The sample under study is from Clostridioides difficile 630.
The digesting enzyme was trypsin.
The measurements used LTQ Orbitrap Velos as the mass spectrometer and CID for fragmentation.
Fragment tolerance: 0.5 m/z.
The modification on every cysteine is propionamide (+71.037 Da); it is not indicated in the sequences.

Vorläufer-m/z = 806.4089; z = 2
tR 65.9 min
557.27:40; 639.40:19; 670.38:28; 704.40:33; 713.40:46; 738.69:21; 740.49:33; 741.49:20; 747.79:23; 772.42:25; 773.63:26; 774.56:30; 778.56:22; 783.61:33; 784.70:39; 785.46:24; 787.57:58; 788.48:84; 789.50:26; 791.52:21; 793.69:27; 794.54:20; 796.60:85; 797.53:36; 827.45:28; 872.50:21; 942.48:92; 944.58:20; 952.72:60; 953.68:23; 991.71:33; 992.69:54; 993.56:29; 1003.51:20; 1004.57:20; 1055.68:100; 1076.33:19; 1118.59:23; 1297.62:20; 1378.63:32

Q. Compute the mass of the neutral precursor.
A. 1610.803 Da = 2 × (m/z − 1.00728).

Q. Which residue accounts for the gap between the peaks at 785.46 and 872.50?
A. A gap of 87.04 fits serine (S), residue mass 87.03.

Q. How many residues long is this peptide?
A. Number of residues: 14.

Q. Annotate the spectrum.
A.
639.40  y5
740.49  y6 +T
827.45  y7 +S
942.48  y8 +D
1055.68  y9 +I
1297.62  y11 +EI
713.40  y12++ +Q
557.27  b5
670.38  b6 +I
785.46  b7 +D
872.50  b8 +S
1378.63  b12
1118.59  b10-H2O
741.49  y6 13C

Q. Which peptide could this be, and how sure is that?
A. {"SVQEIIDSTYEISK": "confident"}

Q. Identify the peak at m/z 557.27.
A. The ion b5 accounts for m/z 557.27: the first 5 residues (SVQEI), charge 1+.

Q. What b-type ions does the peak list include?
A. b5, b6, b7, b8 and b12.